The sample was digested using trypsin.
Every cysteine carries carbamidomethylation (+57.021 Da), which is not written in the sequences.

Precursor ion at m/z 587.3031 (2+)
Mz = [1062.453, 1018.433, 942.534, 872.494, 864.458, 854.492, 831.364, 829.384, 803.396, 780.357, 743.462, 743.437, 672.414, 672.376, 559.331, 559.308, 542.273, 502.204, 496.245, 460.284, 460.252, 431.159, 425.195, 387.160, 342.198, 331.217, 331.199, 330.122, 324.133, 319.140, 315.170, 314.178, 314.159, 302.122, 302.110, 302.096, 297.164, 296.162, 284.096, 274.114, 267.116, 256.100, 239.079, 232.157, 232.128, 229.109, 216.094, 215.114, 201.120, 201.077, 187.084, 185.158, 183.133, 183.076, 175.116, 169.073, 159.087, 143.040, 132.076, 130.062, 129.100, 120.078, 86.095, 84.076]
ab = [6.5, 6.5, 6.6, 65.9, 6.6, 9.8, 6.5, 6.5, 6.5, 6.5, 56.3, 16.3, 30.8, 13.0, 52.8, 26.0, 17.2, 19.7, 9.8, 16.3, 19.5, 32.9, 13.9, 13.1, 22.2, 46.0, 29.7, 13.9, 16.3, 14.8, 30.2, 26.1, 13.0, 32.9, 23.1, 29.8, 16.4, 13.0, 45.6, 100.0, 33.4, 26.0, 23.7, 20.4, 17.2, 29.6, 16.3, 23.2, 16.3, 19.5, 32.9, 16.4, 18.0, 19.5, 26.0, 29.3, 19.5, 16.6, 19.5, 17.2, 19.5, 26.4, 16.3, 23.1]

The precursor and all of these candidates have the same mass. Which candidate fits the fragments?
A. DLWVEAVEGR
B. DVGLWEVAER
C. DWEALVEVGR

C: DWEALVEVGR.

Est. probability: 99%
Peak assignments: 86.10 = imm(L/I), 175.12 = y1, 215.11 = y2-NH3, 274.11 = a2, 284.10 = b2-H2O, 302.11 = b2, 314.18 = y3-NH3, 331.22 = y3, 431.16 = b3, 460.25 = y4, 502.20 = b4, 542.27 = y5-NH3, 559.33 = y5, 672.41 = y6, 743.44 = y7, 854.49 = y8-H2O, 872.49 = y8